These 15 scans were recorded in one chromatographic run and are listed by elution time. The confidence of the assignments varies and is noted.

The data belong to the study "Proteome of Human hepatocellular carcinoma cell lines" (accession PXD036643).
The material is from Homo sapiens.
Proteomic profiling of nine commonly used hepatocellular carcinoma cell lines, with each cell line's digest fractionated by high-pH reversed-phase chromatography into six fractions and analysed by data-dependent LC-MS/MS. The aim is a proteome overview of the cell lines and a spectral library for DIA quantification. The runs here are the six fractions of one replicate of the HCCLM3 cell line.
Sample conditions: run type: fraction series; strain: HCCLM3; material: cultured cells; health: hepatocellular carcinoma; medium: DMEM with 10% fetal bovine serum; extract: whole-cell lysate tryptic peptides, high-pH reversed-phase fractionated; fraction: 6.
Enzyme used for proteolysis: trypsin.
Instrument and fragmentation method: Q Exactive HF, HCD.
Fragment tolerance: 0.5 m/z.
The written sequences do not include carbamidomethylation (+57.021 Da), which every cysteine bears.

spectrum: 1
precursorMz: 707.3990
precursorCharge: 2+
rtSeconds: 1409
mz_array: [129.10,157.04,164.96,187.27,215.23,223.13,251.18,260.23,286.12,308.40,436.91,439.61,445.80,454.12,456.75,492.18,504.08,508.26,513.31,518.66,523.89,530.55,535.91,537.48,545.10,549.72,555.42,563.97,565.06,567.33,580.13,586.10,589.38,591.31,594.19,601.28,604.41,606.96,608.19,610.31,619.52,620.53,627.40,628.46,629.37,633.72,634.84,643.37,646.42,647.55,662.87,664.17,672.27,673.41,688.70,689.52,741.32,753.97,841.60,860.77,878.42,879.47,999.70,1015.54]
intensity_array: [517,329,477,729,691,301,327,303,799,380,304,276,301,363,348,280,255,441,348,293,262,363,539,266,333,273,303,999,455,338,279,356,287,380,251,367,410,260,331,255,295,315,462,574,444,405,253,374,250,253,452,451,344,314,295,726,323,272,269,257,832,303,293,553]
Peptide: TLALHHLSSGHLK
Posterior probability: 99%
Fragment matches: 260.23 y2+; 454.12 y4+; 628.46 y6+; 741.32 y7+; 878.42 y8+; 439.61 y8++; 1015.54 y9+; 215.23 b2+; 286.12 b3+; 129.10 y1-H2O+; 610.31 y6-H2O+; 187.27 a2+; 508.26 y9++ or a5+; 879.47 y8+ isotope

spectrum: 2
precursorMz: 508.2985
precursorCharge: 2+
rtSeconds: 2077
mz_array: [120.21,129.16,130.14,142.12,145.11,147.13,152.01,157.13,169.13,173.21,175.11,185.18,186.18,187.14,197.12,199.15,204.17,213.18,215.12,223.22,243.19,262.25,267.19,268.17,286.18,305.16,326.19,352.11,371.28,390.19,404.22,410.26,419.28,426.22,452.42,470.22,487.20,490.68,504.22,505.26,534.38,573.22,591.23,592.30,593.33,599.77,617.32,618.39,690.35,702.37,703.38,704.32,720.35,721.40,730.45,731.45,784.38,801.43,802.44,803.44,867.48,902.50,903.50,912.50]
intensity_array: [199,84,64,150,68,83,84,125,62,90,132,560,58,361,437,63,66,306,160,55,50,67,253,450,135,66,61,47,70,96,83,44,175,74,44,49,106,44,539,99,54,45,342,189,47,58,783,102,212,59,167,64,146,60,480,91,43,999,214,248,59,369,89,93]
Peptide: LTALLNQSR
Posterior probability: 99%
Fragment matches: 175.11 y1+; 262.25 y2+; 390.19 y3+; 504.22 y4+; 617.32 y5+; 730.45 y6+; 801.43 y7+; 902.50 y8+; 215.12 b2+; 286.18 b3+; 157.13 y1-H2O+; 487.20 y4-NH3+; 784.38 y7-NH3+; 197.12 b2-H2O+; 268.17 b3-H2O+; 187.14 a2+; 371.28 a4+; 505.26 y4+ isotope; 618.39 y5+ isotope; 731.45 y6+ isotope; 802.44 y7+ isotope; 903.50 y8+ isotope

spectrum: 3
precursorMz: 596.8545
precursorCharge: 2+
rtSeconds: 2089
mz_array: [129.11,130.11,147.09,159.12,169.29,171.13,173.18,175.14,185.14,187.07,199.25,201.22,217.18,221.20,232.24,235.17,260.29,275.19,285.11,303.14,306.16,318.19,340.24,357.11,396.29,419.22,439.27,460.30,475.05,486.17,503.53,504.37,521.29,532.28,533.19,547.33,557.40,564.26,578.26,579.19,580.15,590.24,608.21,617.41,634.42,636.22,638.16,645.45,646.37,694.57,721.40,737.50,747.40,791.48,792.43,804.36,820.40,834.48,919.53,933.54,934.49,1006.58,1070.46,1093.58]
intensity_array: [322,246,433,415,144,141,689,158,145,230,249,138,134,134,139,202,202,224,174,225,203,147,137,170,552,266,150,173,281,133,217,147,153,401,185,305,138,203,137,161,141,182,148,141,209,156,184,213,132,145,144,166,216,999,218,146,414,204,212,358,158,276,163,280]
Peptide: VSSGAPHAILLK
Posterior probability: 99%
Fragment matches: 147.09 y1+; 260.29 y2+; 557.40 y5+; 694.57 y6+; 791.48 y7+; 396.29 y7++; 919.53 y9+; 460.30 y9++; 1006.58 y10+; 1093.58 y11+; 547.33 y11++; 187.07 b2+; 636.22 b7+; 820.40 b9+; 933.54 b10+; 129.11 y1-H2O+; 159.12 a2+; 303.14 a4+; 792.43 y7+ isotope; 934.49 b10+ isotope

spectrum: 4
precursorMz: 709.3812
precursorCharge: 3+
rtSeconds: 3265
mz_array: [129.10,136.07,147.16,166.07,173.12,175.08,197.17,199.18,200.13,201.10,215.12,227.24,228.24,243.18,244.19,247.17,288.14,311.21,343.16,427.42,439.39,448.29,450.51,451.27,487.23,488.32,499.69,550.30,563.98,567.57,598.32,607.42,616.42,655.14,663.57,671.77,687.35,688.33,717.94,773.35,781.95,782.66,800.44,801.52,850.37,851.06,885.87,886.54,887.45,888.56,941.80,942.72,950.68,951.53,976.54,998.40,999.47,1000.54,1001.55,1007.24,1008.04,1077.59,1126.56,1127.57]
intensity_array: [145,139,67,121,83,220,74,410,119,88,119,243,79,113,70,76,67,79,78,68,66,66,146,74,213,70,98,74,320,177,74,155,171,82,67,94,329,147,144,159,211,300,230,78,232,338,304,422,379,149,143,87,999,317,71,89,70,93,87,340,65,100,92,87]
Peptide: no peptide assigned

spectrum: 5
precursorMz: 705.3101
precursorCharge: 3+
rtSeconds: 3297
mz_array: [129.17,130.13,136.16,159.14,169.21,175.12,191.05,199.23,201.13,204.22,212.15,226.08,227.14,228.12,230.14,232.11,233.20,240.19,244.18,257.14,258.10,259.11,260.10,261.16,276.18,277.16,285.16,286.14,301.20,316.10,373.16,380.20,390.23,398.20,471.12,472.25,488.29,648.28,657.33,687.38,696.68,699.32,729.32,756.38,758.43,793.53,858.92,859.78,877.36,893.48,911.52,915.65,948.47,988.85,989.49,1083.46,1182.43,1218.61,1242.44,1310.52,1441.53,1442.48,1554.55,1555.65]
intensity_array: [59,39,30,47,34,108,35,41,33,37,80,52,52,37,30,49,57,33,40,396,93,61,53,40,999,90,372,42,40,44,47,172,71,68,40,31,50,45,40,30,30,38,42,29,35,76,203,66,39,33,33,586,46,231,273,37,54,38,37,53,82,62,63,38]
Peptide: HFIMQVVCEATQCPDTR and a sodium ion in place of a proton (+21.982 Da), position not fixed by the fragments
Posterior probability: 90%
Fragment matches: 175.12 y1+; 276.18 y2+; 488.29 y4+; 648.28 y5+; 877.36 y7+; 948.47 y8+; 729.32 y12++; 793.53 y13++; 858.92 y14++; 915.65 y15++; 988.85 y16++; 285.16 b2+; 398.20 b3+; 657.33 b5+; 756.38 b6+; 373.16 y3-H2O+; 380.20 b3-H2O+; 257.14 a2+

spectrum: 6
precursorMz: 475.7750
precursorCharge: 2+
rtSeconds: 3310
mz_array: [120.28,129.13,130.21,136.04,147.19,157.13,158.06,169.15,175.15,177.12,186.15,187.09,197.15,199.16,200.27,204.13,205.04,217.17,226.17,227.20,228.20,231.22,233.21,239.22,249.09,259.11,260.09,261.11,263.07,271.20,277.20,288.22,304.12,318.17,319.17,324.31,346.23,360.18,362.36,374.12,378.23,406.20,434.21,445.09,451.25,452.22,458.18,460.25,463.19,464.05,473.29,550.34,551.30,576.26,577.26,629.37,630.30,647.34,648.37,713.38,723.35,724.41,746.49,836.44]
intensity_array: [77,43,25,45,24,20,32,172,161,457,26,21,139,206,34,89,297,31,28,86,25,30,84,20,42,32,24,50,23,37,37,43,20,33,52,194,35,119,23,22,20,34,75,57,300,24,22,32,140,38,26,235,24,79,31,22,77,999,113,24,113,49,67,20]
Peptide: GFVPVYLR
Posterior probability: 99%
Fragment matches: 175.15 y1+; 288.22 y2+; 451.25 y3+; 550.34 y4+; 647.34 y5+; 324.31 y5++; 746.49 y6+; 205.04 b2+; 304.12 b3+; 157.13 y1-H2O+; 158.06 y1-NH3+; 271.20 y2-NH3+; 434.21 y3-NH3+; 629.37 y5-H2O+; 177.12 a2+; 136.04 immonium Y; 452.22 y3+ isotope; 551.30 y4+ isotope; 648.37 y5+ isotope

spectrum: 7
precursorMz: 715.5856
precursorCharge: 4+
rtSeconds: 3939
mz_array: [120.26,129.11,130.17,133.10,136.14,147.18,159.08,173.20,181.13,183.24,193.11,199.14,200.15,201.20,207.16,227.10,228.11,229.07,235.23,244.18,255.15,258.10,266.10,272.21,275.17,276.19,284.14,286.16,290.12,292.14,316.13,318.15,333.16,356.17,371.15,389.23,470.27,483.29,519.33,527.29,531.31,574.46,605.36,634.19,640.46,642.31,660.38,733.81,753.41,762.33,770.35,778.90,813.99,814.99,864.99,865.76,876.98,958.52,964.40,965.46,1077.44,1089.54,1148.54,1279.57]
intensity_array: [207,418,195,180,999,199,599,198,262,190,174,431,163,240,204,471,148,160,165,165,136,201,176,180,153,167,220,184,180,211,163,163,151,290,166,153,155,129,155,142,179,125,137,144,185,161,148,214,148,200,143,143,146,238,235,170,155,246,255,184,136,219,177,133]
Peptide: YQKPEEYDQLVWMAIGHQGDHWK via the M+1 peak
Posterior probability: 80%
Runners-up: YQKPEEYDQ[Deamidated]LVWMAIGHQGDHWK 5%
Fragment matches, assuming the first: 147.18 y1+; 333.16 y2+; 470.27 y3+; 642.31 y5+; 770.35 y6+; 964.40 y8+; 1077.44 y9+; 1148.54 y10+; 1279.57 y11+; 640.46 y11++; 813.99 y20+++; 292.14 b2+; 527.29 b8++; 129.11 y1-H2O+; 316.13 y2-NH3+; 275.17 b2-NH3+; 733.81 y12++ or b18-H2O+++; 136.14 immonium Y; 159.08 immonium W; 965.46 y8+ isotope

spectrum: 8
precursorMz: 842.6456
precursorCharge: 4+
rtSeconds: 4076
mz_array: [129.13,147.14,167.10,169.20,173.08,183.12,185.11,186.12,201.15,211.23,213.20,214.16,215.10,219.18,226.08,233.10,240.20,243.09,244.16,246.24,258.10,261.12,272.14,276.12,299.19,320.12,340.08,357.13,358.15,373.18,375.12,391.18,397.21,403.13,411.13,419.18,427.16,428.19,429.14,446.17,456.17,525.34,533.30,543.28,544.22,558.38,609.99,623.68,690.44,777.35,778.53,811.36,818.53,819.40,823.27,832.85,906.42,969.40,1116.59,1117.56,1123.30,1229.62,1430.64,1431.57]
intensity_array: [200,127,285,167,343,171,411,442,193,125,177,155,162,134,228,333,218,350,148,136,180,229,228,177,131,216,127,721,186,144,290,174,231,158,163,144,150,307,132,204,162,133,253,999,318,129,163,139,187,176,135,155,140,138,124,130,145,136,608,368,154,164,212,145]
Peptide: EMNVFDGVMVCTGHHTNAHLPLESFPGIEK via the M+1 peak
Posterior probability: 90%
Fragment matches: 147.14 y1+; 276.12 y2+; 543.28 y5+; 272.14 y5++; 690.44 y6+; 777.35 y7+; 906.42 y8+; 1116.59 y10+; 1229.62 y11+; 1123.30 y20++; 261.12 b2+; 375.12 b3+; 129.13 y1-H2O+; 258.10 y2-H2O+; 428.19 y4-H2O+; 525.34 y5-H2O+; 243.09 b2-H2O+; 357.13 b3-H2O+; 456.17 b4-H2O+; 233.10 a2+; 446.17 y4+ or a4+; 358.15 b3-H2O+ isotope; 544.22 y5+ isotope; 1117.56 y10+ isotope

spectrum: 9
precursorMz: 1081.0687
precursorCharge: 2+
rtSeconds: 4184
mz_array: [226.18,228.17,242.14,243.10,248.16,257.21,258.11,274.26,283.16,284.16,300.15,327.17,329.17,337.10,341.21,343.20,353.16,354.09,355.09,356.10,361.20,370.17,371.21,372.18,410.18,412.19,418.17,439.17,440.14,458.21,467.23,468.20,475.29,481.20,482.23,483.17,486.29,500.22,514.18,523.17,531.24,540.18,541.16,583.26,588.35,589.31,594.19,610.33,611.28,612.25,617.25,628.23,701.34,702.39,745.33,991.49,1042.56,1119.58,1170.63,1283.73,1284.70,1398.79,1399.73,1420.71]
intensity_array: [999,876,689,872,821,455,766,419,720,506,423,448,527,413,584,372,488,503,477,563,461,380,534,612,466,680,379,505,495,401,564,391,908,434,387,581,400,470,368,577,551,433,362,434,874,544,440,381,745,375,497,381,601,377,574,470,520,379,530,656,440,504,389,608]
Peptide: SGLNQGAISTLQSSDILN[Deamidated]LTK
Posterior probability: 35%
Runners-up: SGLNQGAISTLQ[Deamidated]SSDILNLTK 35%
The peaks do not settle the modification site.
Fragment matches, assuming the first: 248.16 y2+; 361.20 y3+; 991.49 y9+; 1119.58 y10+; 1420.71 y13+; 258.11 b3+; 372.18 b4+; 500.22 b5+; 628.23 b7+; 1042.56 b11+; 1170.63 b12+; 483.17 b5-NH3+; 540.18 b6-NH3+; 611.28 b7-NH3+; 612.25 b7-NH3+ isotope

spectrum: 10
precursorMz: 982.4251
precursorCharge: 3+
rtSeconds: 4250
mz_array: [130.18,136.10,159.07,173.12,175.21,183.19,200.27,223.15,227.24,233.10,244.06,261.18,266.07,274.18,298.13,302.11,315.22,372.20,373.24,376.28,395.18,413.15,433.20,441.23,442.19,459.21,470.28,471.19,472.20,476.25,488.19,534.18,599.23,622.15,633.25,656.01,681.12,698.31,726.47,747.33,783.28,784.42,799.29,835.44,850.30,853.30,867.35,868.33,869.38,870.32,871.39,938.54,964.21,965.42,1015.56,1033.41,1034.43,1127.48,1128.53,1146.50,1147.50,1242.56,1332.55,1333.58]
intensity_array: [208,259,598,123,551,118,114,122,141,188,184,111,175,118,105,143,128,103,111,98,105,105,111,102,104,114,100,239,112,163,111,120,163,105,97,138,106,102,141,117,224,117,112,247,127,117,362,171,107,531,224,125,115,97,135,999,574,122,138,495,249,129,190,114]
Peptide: WFHQGPNPYN[Deamidated]GAQDWIYSGSYWDR
Posterior probability: 85%
Runners-up: WFHQGPN[Deamidated]PYNGAQDWIYSGSYWDR 10%
The peaks do not settle the modification site.
Fragment matches, assuming the first: 175.21 y1+; 476.25 y3+; 783.28 y6+; 870.32 y7+; 1033.41 y8+; 1146.50 y9+; 1332.55 y10+; 471.19 b3+; 599.23 b4+; 867.35 b7+; 1127.48 b9+; 1242.56 b10+; 459.21 y3-NH3+; 853.30 y7-NH3+; 1128.53 y9-H2O+; 850.30 b7-NH3+; 136.10 immonium Y; 159.07 immonium W; 784.42 y6+ isotope; 868.33 b7+ isotope; 871.39 y7+ isotope; 1034.43 y8+ isotope; 1147.50 y9+ isotope; 1333.58 y10+ isotope

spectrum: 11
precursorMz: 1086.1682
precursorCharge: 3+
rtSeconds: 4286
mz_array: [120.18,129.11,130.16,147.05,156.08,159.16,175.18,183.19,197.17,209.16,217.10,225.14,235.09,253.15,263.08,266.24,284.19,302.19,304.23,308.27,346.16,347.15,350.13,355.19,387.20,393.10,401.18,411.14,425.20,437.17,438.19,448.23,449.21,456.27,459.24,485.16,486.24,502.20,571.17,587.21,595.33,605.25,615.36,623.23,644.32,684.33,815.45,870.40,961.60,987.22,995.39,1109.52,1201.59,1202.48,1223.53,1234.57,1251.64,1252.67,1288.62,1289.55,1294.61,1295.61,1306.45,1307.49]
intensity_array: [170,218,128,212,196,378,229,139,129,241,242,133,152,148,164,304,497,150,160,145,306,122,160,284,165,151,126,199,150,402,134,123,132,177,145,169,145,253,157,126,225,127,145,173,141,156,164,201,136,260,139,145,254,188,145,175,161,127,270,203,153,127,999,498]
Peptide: no peptide assigned

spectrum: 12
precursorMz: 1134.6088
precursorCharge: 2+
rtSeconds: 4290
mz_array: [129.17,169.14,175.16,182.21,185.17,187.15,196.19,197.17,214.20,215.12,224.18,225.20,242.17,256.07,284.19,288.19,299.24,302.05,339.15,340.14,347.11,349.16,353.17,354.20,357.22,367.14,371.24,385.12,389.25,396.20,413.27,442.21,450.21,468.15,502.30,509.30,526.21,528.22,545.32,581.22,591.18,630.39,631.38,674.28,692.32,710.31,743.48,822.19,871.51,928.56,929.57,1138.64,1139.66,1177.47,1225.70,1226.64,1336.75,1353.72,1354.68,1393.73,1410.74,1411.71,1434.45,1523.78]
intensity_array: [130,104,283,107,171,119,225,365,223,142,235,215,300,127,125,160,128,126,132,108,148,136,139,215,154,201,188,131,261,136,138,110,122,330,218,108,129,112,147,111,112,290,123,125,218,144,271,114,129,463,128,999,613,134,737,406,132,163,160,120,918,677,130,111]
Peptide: QLEN[Deamidated]GTTLGQSPLGQIQLTIR
Posterior probability: 99%
Fragment matches: 175.16 y1+; 288.19 y2+; 389.25 y3+; 502.30 y4+; 630.39 y5+; 743.48 y6+; 871.51 y7+; 928.56 y8+; 1138.64 y10+; 1225.70 y11+; 1353.72 y12+; 1410.74 y13+; 1523.78 y14+; 242.17 b2+; 1336.75 y12-NH3+; 1393.73 y13-NH3+; 224.18 b2-H2O+; 353.17 b3-H2O+; 354.20 b3-NH3+; 468.15 b4-H2O+; 526.21 b5-NH3+; 214.20 a2+; 371.24 b3+ or y3-H2O+; 631.38 y5+ isotope; 929.57 y8+ isotope; 1139.66 y10+ isotope; 1226.64 y11+ isotope; 1354.68 y12+ isotope; 1411.71 y13+ isotope

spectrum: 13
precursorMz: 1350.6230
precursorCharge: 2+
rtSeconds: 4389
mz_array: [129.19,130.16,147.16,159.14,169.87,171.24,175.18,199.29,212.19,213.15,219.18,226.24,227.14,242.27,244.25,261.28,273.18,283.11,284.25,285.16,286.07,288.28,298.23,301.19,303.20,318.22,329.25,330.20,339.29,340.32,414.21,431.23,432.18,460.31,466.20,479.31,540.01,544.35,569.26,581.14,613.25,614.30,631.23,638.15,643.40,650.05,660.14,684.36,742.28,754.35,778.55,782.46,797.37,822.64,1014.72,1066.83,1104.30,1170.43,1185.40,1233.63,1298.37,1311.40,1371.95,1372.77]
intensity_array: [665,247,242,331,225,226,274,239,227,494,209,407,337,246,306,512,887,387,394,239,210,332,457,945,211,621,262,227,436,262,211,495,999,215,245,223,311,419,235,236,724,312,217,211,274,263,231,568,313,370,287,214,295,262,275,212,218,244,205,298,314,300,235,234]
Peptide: NWMSQLQANAYCENPDIVLIGNK with a sodium ion in place of a proton (+21.982 Da); the site is not settled
Posterior probability: 90%
Fragment matches: 147.16 y1+; 261.28 y2+; 318.22 y3+; 431.23 y4+; 544.35 y5+; 643.40 y6+; 1233.63 y11+; 301.19 b2+; 432.18 b3+; 129.19 y1-H2O+; 283.11 b2-H2O+; 742.28 b6-H2O+; 273.18 a2+; 414.21 b3-H2O+ or y4-NH3+; 159.14 immonium W

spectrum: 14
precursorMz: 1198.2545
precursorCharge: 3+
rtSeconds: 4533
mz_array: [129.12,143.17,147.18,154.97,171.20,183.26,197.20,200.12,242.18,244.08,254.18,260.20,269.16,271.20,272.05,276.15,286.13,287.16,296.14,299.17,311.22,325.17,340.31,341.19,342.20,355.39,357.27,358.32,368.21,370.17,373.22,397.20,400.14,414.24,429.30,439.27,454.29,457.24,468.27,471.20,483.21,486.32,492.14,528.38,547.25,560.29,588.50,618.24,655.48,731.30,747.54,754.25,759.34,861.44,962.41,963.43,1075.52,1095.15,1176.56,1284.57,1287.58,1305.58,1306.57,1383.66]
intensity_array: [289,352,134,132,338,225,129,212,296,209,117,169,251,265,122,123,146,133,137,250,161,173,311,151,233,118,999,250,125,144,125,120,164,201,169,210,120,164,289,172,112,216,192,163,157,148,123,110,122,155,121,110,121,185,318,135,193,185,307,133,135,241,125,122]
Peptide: AVAGASAMFAGLQDLGVAN[Deamidated]GEDLKETLTNCTEPLK
Posterior probability: 35%
Runners-up: AVAGASAMFAGLQDLGVANGEDLKETLTNCTEPLK via the M+1 peak 25%; AVAGASAMFAGLQ[Deamidated]DLGVANGEDLKETLTNCTEPLK 10%
Fragment matches, assuming the first: 147.18 y1+; 260.20 y2+; 357.27 y3+; 486.32 y4+; 861.44 y7+; 962.41 y8+; 1075.52 y9+; 1176.56 y10+; 1305.58 y11+; 171.20 b2+; 242.18 b3+; 299.17 b4+; 370.17 b5+; 457.24 b6+; 528.38 b7+; 129.12 y1-H2O+; 340.31 y3-NH3+; 468.27 y4-H2O+; 1287.58 y11-H2O+; 143.17 a2+; 271.20 a4+; 342.20 a5+; 429.30 a6+; 439.27 b6-H2O+ or b10++; 358.32 y3+ isotope; 963.43 y8+ isotope; 1306.57 y11+ isotope

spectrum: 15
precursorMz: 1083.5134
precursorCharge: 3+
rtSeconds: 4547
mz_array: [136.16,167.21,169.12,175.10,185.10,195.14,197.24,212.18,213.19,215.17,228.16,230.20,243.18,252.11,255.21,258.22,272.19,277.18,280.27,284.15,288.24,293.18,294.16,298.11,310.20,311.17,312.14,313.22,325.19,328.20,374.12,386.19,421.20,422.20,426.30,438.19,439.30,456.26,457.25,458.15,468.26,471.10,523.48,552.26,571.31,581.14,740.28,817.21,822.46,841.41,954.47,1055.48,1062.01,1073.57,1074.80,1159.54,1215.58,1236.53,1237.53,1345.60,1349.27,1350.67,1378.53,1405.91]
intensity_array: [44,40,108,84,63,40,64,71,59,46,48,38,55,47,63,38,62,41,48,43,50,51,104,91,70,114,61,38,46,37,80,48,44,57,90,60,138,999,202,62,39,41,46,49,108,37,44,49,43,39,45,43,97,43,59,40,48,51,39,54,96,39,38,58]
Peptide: NPVQISQEQLLALETALYCTHMDDPSPR and a sodium ion in place of a proton (+21.982 Da), position not fixed by the fragments
Posterior probability: 90%
Fragment matches: 175.10 y1+; 272.19 y2+; 456.26 y4+; 571.31 y5+; 954.47 y8+; 1055.48 y9+; 1215.58 y10+; 1378.53 y11+; 1349.27 y23++; 1405.91 y24++; 212.18 b2+; 311.17 b3+; 439.30 b4+; 552.26 b5+; 1159.54 b10+; 255.21 y2-NH3+; 438.19 y4-H2O+; 195.14 b2-NH3+; 293.18 b3-H2O+; 294.16 b3-NH3+; 421.20 b4-H2O+; 422.20 b4-NH3+; 136.16 immonium Y; 457.25 y4+ isotope